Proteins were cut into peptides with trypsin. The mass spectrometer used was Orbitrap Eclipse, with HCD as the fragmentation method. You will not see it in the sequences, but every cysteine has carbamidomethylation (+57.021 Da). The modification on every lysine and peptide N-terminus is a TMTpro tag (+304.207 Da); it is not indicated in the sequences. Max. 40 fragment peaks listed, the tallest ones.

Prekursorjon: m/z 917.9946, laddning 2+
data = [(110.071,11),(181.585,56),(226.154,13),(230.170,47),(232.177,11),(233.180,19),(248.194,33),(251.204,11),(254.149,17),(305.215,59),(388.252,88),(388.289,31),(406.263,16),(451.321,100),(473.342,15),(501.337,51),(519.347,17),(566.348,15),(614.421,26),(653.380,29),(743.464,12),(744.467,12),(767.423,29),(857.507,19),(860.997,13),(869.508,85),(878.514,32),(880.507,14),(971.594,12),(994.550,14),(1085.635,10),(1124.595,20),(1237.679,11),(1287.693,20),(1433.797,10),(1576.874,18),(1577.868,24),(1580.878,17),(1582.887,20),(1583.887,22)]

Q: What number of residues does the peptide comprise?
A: A total of 10 residues.

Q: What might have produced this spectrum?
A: T[Phospho]LIENLNSDK - very strong, 99%

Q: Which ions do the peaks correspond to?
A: intact tag at 305.22; y1 at 451.32; b2-98 at 501.34; y2 at 566.35; b3-98 at 614.42; y3 at 653.38; b4-98 at 743.46; y4 at 767.42; b5-98 at 857.51; y5 at 880.51; y6 at 994.55

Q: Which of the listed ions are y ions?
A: y1, y2, y3, y4, y5 and y6.

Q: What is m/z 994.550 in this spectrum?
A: m/z 994.550 represents y6, namely the last 6 residues (NLNSDK), charge 1+.

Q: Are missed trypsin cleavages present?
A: None present.